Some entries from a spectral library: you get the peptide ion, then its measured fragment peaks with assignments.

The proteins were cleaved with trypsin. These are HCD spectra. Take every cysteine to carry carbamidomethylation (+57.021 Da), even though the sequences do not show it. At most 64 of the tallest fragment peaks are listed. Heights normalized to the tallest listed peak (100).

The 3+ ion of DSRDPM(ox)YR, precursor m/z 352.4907
(102.055, 5) (110.072, 20) (112.087, 7)[imm. R-NH3] (116.071, 5) (126.055, 7) (129.103, 82) (130.087, 17) (136.076, 18)[imm. Y]
(147.113, 16) (153.103, 6) (157.108, 11)[y1-H2O] (158.093, 15)[y1-NH3] (171.077, 19) (173.129, 13) (175.072, 5)[a2] (175.119, 81)[y1]
(181.097, 8) (183.113, 5) (197.129, 12) (198.087, 5) (199.072, 5) (213.087, 7) (227.114, 15) (244.140, 5)
(246.156, 5) (259.640, 26)[y4-CH4SO++] (272.136, 6) (286.151, 18) (287.182, 19) (291.639, 5)[y4++] (294.182, 18) (303.178, 34)
(321.156, 5)[y2-NH3] (338.183, 63)[y2] (341.159, 4)[b3-H2O] (348.167, 13) (357.188, 14) (359.168, 50)[b3] (359.238, 5) (374.215, 100)
(394.197, 5) (402.211, 29) (404.192, 12) (408.380, 4) (414.173, 5) (421.220, 68)[y3-CH4SO] (426.263, 5) (438.720, 5)
(439.157, 6) (442.313, 6) (444.215, 5) (449.215, 5) (456.183, 14)[b4-H2O] (470.309, 6) (474.196, 78)[b4] (485.219, 19)[y3]
(487.299, 27) (506.261, 13) (518.272, 20)[y4-CH4SO] (557.340, 6) (559.977, 4) (571.247, 5)[b5] (574.331, 7) (755.689, 14)
Probability correct: 0.98

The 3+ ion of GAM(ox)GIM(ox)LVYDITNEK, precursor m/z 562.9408
(102.056, 4)[imm. E] (110.072, 15) (115.087, 5) (120.081, 16) (129.066, 4)[b2] (129.103, 11)[y1-H2O] (136.076, 51)[imm. Y] (158.092, 4)
(159.092, 4) (171.113, 6) (175.119, 24) (185.165, 4) (187.144, 4) (197.129, 10) (199.109, 4) (199.181, 14)
(201.124, 10) (213.314, 5) (213.325, 100) (216.098, 3) (227.176, 4) (229.119, 6) (230.171, 6) (242.151, 5)
(244.093, 3) (258.145, 11)[y2-H2O] (279.099, 6) (288.202, 8) (297.123, 3) (316.114, 4) (318.149, 10)[int M(ox)GI] (343.210, 4)
(373.171, 6)[y3-NH3] (389.188, 4)[int AM(ox)GI] (390.199, 12)[y3] (401.286, 6) (411.189, 4) (418.212, 5)[a5] (446.207, 14)[b5] (465.245, 4)
(472.325, 16) (475.223, 4) (491.247, 25)[y4] (529.244, 16)[b6-CH4SO] (557.259, 11) (593.244, 17)[b6] (599.297, 5) (604.330, 19)[y5]
(632.355, 4) (642.335, 13) (656.331, 3) (670.342, 12) (688.312, 4)[b7-H2O] (706.326, 11)[b7] (712.379, 4) (719.359, 18)[y6]
(736.316, 6) (746.398, 17) (768.360, 3) (803.420, 72) (856.518, 3) (882.422, 33)[y7] (916.509, 18) (1015.573, 6)
Probability correct: 0.99

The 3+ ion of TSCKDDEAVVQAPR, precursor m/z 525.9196
(102.056, 4)[imm. E] (110.072, 5) (129.066, 7) (129.103, 19) (130.050, 40) (130.087, 3) (133.044, 8)[imm. C(cam)] (136.076, 5)
(141.067, 3) (147.077, 46) (158.093, 4)[y1-NH3] (161.092, 11)[a2] (171.113, 5)[int AV] (171.149, 9)[int VV-CO] (173.092, 3) (175.119, 25)[y1]
(181.098, 4) (189.087, 5)[b2] (198.099, 3) (199.108, 8) (199.144, 3)[int VV] (214.959, 20) (214.973, 28) (222.088, 4)
(228.135, 11)[int VQ] (231.098, 3) (234.145, 4) (240.098, 13) (248.125, 12) (255.145, 29)[y2-NH3] (258.109, 19) (272.172, 19)[y2]
(289.134, 3)[int CK] (326.183, 5)[y3-NH3] (327.166, 18) (343.209, 35)[y3] (344.164, 5) (345.179, 15) (359.156, 3)[int KDD] (370.109, 4)
(387.134, 39) (405.144, 4) (409.311, 3) (431.141, 4)[int DDEA] (453.258, 12)[y4-H2O] (454.240, 13)[y4-NH3] (471.268, 92)[y4] (472.221, 3)
(519.187, 3)[int CKDD] (559.237, 9) (560.575, 3) (570.337, 100)[y5] (592.241, 3)[b5] (601.265, 3) (669.405, 25)[y6] (670.291, 3)
(707.269, 10)[b6] (719.268, 9) (735.264, 3) (740.442, 10)[y7] (836.306, 5)[b7] (889.333, 5)[b8-H2O] (907.348, 29)[b8] (1006.413, 5)[b9]
Probability correct: 0.99

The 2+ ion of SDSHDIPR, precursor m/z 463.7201
(110.072, 76)[imm. H] (115.051, 4) (129.103, 38) (130.087, 4) (131.082, 5) (136.076, 6) (147.113, 11) (149.045, 6)
(150.067, 4) (152.082, 4) (157.061, 21) (158.093, 14)[y1-NH3] (175.072, 13)[a2] (175.119, 45)[y1] (179.093, 4) (185.165, 26)
(195.088, 4) (197.104, 16)[int SH-CO] (203.066, 30)[b2] (208.072, 5) (212.140, 4) (214.008, 67) (214.021, 9) (219.079, 4)
(225.099, 28)[int SH] (246.182, 4) (251.150, 4) (253.094, 16)[int HD] (255.146, 22)[y2-NH3] (262.140, 4) (272.172, 50)[y2] (319.175, 36)[y5++]
(322.115, 5)[int DSH-H2O] (340.126, 15)[int DSH] (341.019, 6) (341.553, 3) (342.019, 15) (343.017, 4) (353.686, 4)[y6-H2O++] (359.029, 29)
(360.029, 64) (361.027, 33) (362.691, 26)[y6++] (366.177, 6)[int HDI] (381.153, 12) (385.256, 73)[y3] (399.162, 10)[a4] (400.256, 19)
(410.695, 6) (420.205, 4)[y7++] (427.157, 3)[b4] (430.090, 18) (431.088, 13) (432.708, 24) (500.283, 100)[y4] (500.322, 5)
(542.185, 20)[b5] (585.263, 13) (637.345, 25)[y5] (649.262, 10) (713.262, 5) (724.373, 25)[y6] (839.404, 4)[y7] (842.428, 4)
Probability correct: 0.99

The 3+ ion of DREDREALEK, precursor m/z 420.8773
(102.056, 32)[imm. E] (110.072, 15) (112.088, 7)[imm. R-NH3] (116.017, 6) (127.051, 9) (129.103, 90)[y1-H2O] (130.087, 92)[y1-NH3] (133.043, 9)
(147.113, 45)[y1] (149.024, 32) (171.138, 7) (175.119, 36) (195.114, 5) (200.140, 21) (201.033, 7) (203.887, 5)
(216.576, 22) (216.595, 37) (216.610, 41) (216.620, 33) (218.060, 8) (240.135, 26) (255.110, 16)[b2-NH3] (258.145, 9)[y2-H2O]
(272.136, 7)[b2] (325.836, 6) (336.658, 7)[b5++] (355.209, 37) (356.213, 100) (401.178, 26)[b3] (417.224, 5) (422.699, 16)
(436.698, 26)[b7++] (457.735, 43) (479.242, 50) (486.249, 18)[y8-H2O++] (493.239, 25)[b8++] (516.207, 23)[b4] (543.765, 38) (549.246, 10)[b9-NH3++]
(550.768, 19) (557.761, 23)[b9++] (566.766, 8) (574.277, 29) (585.296, 5) (707.464, 5) (784.323, 9)[b6-NH3] (843.385, 6)
(855.358, 22)[b7-NH3] (940.449, 6) (968.441, 6)[b8-NH3]
Probability correct: 0.99

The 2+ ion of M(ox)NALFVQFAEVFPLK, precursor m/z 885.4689
(110.072, 17) (119.545, 6) (120.081, 82)[imm. F] (129.102, 30)[y1-H2O] (130.065, 6) (130.087, 17)[y1-NH3] (136.076, 42) (138.055, 5)
(141.102, 6) (145.061, 5) (147.113, 24)[y1] (159.092, 17) (171.113, 5) (173.128, 7) (175.119, 27) (183.113, 5)
(183.150, 16)[int PL-CO] (185.129, 6)[int AL] (186.088, 5)[int NA] (187.145, 7) (197.129, 6) (198.087, 6)[b2-CH4SO] (200.140, 5)[int VQ-CO] (201.124, 22)[int EV-CO]
(211.145, 7)[int PL] (213.159, 6) (213.223, 63) (213.236, 80) (216.099, 6) (217.065, 5) (226.119, 5) (228.135, 7)[int VQ]
(229.119, 15)[int EV] (233.165, 10)[int LF-CO] (242.150, 7) (244.094, 5) (245.059, 7)[b2-NH3] (245.129, 5)[int FP] (258.108, 5) (260.197, 5)[y2]
(261.158, 5)[int LF] (262.086, 75)[b2] (269.125, 9)[b3-CH4SO] (328.187, 20) (333.087, 13) (333.123, 100)[b3] (357.250, 48)[y3] (375.204, 7)[int FVQ]
(401.187, 6) (404.125, 29) (416.251, 25) (446.207, 18)[b4] (476.216, 6)[int QFAE] (504.316, 35)[y4] (593.308, 5) (603.387, 5)[y5]
(821.421, 6) (950.538, 7)[y8] (1078.593, 16)[y9] (1177.664, 18)[y10] (1324.734, 19)[y11] (1325.729, 21)[y11 13C] (1385.474, 6) (1489.551, 6)
Probability correct: 0.99